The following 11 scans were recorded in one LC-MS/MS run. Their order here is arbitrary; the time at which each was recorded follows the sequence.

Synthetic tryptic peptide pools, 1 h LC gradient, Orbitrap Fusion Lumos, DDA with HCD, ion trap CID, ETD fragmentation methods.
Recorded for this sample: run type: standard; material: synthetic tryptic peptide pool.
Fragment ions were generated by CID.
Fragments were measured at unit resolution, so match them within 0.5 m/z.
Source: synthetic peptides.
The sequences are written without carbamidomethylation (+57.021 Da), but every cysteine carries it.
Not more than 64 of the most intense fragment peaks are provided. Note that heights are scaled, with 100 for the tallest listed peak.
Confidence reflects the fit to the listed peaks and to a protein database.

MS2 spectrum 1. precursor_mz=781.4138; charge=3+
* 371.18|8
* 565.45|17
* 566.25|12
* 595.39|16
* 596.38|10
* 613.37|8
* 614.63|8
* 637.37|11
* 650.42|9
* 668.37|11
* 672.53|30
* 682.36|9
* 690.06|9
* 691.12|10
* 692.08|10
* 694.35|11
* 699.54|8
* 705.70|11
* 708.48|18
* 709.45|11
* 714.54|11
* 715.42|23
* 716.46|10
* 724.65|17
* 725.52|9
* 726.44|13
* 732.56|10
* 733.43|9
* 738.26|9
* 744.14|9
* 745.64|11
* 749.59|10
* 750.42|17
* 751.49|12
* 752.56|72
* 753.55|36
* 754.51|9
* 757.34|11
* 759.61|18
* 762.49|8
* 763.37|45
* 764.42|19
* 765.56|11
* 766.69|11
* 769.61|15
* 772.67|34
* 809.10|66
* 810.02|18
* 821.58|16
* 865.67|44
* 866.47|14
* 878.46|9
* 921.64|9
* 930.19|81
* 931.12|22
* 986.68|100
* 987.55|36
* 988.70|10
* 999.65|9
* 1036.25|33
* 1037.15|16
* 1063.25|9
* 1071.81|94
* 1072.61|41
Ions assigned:
878.46 → y8
565.45 → y10^2 +HN
672.53 → y12^2 +DV
809.10 → y14^2 +IC
865.67 → y15^2 +L
930.19 → y16^2 +E
986.68 → y17^2 +L
1036.25 → y18^2 +V
1071.81 → y19^2 +A
371.18 → b4
613.37 → b6 +LE
726.44 → b7 +L
999.65 → b9 +IC
595.39 → b6-18
708.48 → b7-18
821.58 → b8-18
752.56 → y13^2 or y20^3
Peptide matches:
  SIAVLELICDVHNPGQDLVIH	very high
RT (min): 55.1

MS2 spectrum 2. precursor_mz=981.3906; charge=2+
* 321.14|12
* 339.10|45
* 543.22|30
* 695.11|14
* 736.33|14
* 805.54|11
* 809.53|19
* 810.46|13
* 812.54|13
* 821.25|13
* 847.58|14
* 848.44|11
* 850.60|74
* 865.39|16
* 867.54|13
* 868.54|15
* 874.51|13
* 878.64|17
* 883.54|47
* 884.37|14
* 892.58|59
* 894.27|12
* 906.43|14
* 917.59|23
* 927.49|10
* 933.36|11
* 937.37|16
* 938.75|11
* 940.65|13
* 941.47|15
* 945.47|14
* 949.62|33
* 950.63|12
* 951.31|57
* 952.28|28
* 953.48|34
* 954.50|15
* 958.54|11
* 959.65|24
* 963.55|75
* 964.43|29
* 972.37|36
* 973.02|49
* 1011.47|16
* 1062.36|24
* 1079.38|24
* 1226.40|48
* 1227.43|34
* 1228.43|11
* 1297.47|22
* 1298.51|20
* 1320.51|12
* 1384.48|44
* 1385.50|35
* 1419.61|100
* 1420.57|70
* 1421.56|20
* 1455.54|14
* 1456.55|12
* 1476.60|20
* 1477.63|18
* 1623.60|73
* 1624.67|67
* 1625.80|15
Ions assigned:
339.10 → y2 +CC
543.22 → y4 +GF
894.27 → y7 +HDV
951.31 → y8 +G
1079.38 → y9 +Q
1226.40 → y10 +F
1297.47 → y11 +A
1384.48 → y12 +S
1455.54 → y13 +A
867.54 → y15^2 +DY
736.33 → b7
1011.47 → b9 +FQ
1320.51 → b12 +GHD
1419.61 → b13 +V
1476.60 → b14 +G
1623.60 → b15 +F
812.54 → b15^2
892.58 → b16^2 +C
321.14 → y2-18
933.36 → y8-18
1062.36 → y9-17
865.39 → b8-18
883.54 → b8 or b16-18^2
972.37 → parent-18^2
952.28 → y8 isotope
1227.43 → y10 isotope
1298.51 → y11 isotope
1385.50 → y12 isotope
1420.57 → b13 isotope
1456.55 → y13 isotope
1477.63 → b14 isotope
1624.67 → b15 isotope
Peptide matches:
  LDDYASAFQGHDVGFCC	very high
RT (min): 40.1

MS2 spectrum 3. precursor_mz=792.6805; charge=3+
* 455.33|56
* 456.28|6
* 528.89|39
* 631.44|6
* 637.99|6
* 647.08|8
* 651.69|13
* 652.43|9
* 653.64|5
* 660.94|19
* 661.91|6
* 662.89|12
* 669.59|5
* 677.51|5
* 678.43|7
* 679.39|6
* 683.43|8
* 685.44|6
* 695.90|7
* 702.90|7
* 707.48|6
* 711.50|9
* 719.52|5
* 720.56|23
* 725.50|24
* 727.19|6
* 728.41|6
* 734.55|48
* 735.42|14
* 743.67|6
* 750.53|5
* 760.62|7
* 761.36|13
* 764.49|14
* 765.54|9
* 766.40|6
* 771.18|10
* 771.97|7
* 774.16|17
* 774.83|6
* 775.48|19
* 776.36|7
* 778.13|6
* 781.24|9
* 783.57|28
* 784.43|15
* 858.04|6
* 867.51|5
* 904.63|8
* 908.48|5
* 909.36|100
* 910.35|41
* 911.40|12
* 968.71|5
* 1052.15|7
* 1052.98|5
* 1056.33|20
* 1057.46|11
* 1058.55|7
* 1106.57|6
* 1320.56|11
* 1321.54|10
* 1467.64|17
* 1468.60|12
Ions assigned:
909.36 → y7
455.33 → y7^2
1056.33 → y8 +F
528.89 → y8^2
711.50 → y11^2 +DSY
727.19 → b6
1320.56 → b11
660.94 → b11^2
1467.64 → b12 +F
734.55 → b12^2
904.63 → b15^2 +PEN
651.69 → b11-18^2
725.50 → b12-18^2
683.43 → y5 or y16^3
910.35 → y7 isotope
1057.46 → y8 isotope
1321.54 → b11 isotope
1468.60 → b12 isotope
Peptide matches:
  ISEHFLVEDSYFPENM[Oxidation]CSR	very high
RT (min): 39.0

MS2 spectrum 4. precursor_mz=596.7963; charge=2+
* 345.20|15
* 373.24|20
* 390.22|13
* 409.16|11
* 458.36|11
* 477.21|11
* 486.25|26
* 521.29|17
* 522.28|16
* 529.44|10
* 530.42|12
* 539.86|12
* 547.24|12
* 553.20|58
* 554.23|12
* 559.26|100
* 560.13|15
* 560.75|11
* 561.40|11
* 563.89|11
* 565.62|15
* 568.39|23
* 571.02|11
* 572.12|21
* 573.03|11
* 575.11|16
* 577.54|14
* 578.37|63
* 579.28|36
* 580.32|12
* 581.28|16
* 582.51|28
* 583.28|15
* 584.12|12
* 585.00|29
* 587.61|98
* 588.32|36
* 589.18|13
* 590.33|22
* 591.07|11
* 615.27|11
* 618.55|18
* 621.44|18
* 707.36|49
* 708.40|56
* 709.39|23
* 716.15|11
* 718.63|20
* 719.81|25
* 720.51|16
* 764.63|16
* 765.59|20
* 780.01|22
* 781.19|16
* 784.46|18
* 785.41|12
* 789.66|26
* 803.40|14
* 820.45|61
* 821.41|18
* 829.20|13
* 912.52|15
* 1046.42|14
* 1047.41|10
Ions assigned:
390.22 → y3 +GWK
477.21 → y4 +S
578.37 → y5 +T
707.36 → y6 +E
820.45 → y7 +L
373.24 → b4
486.25 → b5 +L
615.27 → b6 +E
803.40 → b8 +TS
1046.42 → b10 +GW
345.20 → a4
587.61 → parent-18^2
821.41 → y7 isotope
1047.41 → b10 isotope
Peptide matches:
  ASDVLETSGWK	very high
RT (min): 32.4

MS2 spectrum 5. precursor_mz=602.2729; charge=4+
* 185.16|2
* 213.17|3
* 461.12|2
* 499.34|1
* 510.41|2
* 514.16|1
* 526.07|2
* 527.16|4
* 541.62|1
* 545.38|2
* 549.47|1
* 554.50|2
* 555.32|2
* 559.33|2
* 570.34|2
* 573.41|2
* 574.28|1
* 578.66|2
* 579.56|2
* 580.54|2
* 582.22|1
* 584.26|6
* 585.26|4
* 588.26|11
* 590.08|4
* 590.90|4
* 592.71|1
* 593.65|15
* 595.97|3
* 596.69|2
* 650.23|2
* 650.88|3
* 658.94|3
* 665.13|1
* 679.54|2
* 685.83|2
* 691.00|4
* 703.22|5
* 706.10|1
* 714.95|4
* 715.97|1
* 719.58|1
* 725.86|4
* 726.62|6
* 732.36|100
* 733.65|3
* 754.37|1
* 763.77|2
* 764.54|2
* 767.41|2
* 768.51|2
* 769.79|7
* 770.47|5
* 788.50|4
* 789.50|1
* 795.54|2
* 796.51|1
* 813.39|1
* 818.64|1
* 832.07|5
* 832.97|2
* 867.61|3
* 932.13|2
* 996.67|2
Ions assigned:
527.16 → y4
770.47 → y6 +KD
650.23 → y11^2
714.95 → y12^2 +E
788.50 → y13^2 +F
832.07 → y14^2 +S
867.61 → y15^2 +A
996.67 → y17^2 +EE
732.36 → y19^3 +SD
213.17 → b2 +VL
545.38 → b10-18^2
185.16 → a2
Peptide matches:
  VLSDEEASFESEQANKDHNEK	very high
RT (min): 23.4

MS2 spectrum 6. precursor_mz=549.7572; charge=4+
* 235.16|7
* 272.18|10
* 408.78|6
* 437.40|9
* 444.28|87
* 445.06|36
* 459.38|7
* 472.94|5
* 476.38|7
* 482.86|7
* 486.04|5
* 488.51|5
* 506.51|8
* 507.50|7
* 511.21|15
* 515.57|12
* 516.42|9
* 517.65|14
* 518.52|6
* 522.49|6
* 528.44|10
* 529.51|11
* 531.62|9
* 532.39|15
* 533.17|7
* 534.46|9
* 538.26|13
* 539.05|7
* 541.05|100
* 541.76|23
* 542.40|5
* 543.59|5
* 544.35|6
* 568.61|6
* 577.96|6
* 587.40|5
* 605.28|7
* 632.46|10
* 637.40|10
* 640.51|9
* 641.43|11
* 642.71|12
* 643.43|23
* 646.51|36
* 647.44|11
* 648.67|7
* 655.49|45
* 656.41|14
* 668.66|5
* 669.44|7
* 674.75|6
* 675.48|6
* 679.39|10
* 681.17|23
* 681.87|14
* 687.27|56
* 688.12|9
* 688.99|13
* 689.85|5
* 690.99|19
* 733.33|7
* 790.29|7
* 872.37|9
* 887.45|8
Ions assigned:
476.38 → y4
605.28 → y5 +E
733.33 → y7 +GA
790.29 → y8 +G
887.45 → y9 +P
444.28 → y9^2
640.51 → y13^2
690.99 → y14^2 +T
687.27 → y20^3
235.16 → b2 +HP
679.39 → b6
408.78 → b7^2 +H
538.26 → b10^2 +TAS
655.49 → b12^2 +PH
272.18 → y2-18
529.51 → b10-18^2
646.51 → b12-18^2
Peptide matches:
  HPETLTHTASPHPGGAEEGDR	very high
RT (min): 14.6

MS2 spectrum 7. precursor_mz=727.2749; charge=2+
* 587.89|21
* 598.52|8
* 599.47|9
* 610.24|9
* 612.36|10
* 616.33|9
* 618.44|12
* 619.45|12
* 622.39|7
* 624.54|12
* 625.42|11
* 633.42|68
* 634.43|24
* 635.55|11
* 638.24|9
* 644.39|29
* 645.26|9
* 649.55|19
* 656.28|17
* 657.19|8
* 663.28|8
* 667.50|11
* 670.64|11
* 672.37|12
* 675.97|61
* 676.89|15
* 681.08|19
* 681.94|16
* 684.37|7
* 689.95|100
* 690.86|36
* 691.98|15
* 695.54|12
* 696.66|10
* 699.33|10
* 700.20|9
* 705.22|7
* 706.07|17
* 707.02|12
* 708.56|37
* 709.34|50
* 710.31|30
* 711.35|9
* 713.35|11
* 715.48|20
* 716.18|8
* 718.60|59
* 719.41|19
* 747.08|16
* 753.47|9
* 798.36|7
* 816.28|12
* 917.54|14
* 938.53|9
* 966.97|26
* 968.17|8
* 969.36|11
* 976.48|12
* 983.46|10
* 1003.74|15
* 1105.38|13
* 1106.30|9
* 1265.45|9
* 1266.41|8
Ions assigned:
638.24 → y5
983.46 → y8 +NAC
656.28 → b5
816.28 → b6 +C
976.48 → b7 +C
1105.38 → b8 +E
1265.45 → b9 +C
633.42 → b9^2
689.95 → b10^2 +I
718.60 → parent-18^2
657.19 → b5 isotope
1106.30 → b8 isotope
1266.41 → b9 isotope
Peptide matches:
  WFHNACCECIG	very high
RT (min): 31.3

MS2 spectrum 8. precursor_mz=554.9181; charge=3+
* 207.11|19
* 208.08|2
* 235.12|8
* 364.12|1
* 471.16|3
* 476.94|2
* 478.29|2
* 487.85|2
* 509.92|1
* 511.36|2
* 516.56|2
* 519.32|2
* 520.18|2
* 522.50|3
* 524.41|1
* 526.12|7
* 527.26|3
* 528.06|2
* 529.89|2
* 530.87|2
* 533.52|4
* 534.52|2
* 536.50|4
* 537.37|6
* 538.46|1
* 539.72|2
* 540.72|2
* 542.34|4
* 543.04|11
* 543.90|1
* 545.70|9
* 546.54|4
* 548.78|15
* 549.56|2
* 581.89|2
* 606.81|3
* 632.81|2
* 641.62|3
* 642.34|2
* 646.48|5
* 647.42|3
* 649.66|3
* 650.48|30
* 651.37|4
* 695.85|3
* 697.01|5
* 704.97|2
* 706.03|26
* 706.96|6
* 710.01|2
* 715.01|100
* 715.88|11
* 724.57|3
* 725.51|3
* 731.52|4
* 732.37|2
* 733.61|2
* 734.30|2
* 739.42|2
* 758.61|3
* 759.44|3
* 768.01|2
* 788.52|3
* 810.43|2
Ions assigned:
542.34 → y9^2
606.81 → y10^2 +E
650.48 → y11^2 +S
715.01 → y12^2 +E
788.52 → y13^2 +F
235.12 → b2 +SF
706.03 → y12-18^2
207.11 → a2
Peptide matches:
  SFESEQANKDHNEK	very high
RT (min): 11.5

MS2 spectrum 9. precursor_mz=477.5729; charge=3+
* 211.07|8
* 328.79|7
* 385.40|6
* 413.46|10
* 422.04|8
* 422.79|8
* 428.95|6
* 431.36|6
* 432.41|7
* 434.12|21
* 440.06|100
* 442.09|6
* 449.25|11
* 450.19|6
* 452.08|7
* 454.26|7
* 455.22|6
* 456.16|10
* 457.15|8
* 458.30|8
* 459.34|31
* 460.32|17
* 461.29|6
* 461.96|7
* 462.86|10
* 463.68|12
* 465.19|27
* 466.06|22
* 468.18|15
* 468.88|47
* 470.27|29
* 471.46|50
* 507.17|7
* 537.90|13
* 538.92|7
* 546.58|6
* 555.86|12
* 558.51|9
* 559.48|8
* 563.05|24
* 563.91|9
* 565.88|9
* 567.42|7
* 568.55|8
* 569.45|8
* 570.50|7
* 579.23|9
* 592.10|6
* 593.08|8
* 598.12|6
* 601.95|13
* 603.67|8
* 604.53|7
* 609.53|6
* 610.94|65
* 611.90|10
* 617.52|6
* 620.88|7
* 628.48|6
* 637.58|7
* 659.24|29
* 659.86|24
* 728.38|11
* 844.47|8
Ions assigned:
413.46 → y3 +THR
569.45 → y5 +VG
567.42 → y11^2
610.94 → y12^2 +S
659.24 → y13^2 +P
440.06 → y13^3
211.07 → b2 +LP
601.95 → y12-18^2
422.79 → b9-18^2
470.27 → y4 or b5
471.46 → parent-18^3
Peptide matches:
  LPSGDAFSSVGTHR	very high
RT (min): 27.4

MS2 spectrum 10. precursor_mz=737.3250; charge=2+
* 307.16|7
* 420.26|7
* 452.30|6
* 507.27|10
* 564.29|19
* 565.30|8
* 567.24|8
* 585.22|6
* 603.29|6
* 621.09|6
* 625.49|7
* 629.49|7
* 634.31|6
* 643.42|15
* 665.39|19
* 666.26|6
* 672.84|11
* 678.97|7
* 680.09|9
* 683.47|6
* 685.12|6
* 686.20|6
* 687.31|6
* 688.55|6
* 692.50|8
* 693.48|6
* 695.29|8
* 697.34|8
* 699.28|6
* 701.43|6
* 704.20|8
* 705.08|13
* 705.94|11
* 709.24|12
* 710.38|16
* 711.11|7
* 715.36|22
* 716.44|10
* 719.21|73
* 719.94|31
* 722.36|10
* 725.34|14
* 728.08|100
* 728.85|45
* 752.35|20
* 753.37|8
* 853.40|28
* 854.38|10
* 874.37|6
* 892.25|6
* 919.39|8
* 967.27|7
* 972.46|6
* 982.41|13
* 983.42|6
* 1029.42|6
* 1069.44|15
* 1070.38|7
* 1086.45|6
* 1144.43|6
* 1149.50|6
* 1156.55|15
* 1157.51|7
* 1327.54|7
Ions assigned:
307.16 → y2 +CK
420.26 → y3 +L
507.27 → y4 +S
564.29 → y5 +G
665.39 → y6 +T
752.35 → y7 +S
853.40 → y8 +T
982.41 → y9 +E
1069.44 → y10 +S
1156.55 → y11 +S
643.42 → y12^2 +E
722.36 → b7
967.27 → b10 +STG
1327.54 → b13 +SLC
603.29 → b6-18
704.20 → b7-18
1149.50 → b12-18
728.08 → parent-18^2
565.30 → y5 isotope
666.26 → y6 isotope
753.37 → y7 isotope
854.38 → y8 isotope
983.42 → y9 isotope
1070.38 → y10 isotope
1157.51 → y11 isotope
Peptide matches:
  STESSETSTGSLCK	very high
RT (min): 16.3

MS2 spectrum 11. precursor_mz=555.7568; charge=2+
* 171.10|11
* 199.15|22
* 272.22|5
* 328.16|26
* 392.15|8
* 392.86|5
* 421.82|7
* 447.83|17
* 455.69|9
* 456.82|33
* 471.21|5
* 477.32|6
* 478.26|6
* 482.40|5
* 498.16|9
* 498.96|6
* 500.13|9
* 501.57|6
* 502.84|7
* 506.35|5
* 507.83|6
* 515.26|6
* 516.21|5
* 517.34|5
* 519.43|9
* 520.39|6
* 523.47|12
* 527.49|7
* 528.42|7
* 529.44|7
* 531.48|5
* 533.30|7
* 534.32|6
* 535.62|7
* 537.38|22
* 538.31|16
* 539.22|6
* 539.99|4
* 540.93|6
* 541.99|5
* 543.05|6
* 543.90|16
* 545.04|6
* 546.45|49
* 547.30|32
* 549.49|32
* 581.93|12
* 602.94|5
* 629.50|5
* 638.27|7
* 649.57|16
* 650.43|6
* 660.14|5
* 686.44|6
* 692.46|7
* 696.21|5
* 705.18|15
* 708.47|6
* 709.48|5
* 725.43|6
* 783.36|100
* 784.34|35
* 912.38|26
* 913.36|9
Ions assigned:
500.13 → y4
783.36 → y7 +PGE
392.15 → y7^2
912.38 → y8 +E
456.82 → y8^2
199.15 → b2 +VV
328.16 → b3 +E
447.83 → y8-18^2
171.10 → a2
546.45 → parent-18^2
784.34 → y7 isotope
913.36 → y8 isotope
Peptide matches:
  VVEPGEQEHS	very high
RT (min): 14.4